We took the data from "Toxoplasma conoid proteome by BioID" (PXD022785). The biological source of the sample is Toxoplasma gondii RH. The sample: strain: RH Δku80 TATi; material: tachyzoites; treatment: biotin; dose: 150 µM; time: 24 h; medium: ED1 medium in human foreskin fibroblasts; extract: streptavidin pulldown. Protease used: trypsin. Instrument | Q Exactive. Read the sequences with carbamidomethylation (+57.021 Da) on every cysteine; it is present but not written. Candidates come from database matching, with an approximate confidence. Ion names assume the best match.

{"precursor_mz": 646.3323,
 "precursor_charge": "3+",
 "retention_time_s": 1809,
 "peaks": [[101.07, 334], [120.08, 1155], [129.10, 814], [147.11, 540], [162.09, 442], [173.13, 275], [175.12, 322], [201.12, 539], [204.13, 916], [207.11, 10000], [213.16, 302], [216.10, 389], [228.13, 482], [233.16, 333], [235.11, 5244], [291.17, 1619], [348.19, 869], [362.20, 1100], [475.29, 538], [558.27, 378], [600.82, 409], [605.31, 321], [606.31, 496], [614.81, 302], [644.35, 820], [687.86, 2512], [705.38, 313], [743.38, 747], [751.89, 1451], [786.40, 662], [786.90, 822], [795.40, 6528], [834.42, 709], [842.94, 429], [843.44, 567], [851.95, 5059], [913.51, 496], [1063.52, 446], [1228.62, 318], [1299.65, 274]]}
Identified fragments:
ion	m/z
a2	207.11
y16²⁺	795.40
b2	235.11
y17²⁺	851.95
y14²⁺	687.86
y3	291.17
y15²⁺	751.89
imm F	120.08
y4	362.20
y2	204.13
b3	348.19
y16-NH3²⁺	786.90
y13²⁺	644.35
y1-H2O	129.10
y15-NH3²⁺	743.38
y16-H2O²⁺	786.40
y17-NH3²⁺	843.44
y1	147.11
internal LS	201.12
y5	475.29
y10	913.51
y17-H2O²⁺	842.94
internal SQ	216.10
imm Q	101.07
internal VL	213.16
internal LS-CO	173.13
Interpretation: SFLSQSSMRPAGNVLASGK (high, 99%)
Chemical formula: C82H137N25O27S
Share of listed intensity explained: 89%
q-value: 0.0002
Protein match: Myosin F (BN1205_029490, B9QML2)
Protein positions: 1535-1553
Stretches of unproven order: S1-F2, S7-R9, P10-V14